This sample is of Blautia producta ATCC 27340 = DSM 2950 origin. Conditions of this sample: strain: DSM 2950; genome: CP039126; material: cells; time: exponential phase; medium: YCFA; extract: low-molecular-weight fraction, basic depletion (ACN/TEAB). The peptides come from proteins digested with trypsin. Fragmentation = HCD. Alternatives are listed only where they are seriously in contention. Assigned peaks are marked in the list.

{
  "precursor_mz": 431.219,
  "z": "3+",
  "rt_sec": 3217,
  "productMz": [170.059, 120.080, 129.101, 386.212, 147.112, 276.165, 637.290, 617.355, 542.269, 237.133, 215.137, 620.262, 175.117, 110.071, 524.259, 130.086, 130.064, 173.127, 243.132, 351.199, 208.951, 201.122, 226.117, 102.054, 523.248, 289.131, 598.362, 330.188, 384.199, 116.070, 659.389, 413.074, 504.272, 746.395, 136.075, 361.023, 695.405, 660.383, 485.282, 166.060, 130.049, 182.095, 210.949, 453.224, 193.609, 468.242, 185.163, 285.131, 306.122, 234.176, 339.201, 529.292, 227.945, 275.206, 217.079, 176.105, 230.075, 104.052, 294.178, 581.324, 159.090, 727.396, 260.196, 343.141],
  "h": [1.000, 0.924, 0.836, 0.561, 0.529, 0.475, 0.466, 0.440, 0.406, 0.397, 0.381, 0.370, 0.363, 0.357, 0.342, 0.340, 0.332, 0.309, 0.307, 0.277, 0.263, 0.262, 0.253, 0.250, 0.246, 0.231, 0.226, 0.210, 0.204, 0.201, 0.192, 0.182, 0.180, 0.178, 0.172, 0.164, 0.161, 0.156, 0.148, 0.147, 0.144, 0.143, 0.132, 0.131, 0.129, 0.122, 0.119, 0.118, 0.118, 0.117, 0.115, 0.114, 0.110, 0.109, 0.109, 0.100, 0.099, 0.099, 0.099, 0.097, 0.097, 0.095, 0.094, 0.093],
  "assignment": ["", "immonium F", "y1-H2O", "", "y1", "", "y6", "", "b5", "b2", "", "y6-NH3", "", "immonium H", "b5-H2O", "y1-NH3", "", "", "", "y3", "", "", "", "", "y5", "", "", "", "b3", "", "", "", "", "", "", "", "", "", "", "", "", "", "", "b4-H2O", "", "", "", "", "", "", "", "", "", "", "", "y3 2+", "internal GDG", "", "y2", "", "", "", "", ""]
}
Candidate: VHFSAINGDGFK [confident, 99%]
Modifications: none; Formula: C59H86N16O17; Calculated monoisotopic mass: 1290.6357 Da; Share of listed intensity explained: 38%; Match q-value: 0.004; Protein: Cold-shock protein (GXM18_07700, A0ABX6J5K1); Peptide ends: one end was not made by the enzyme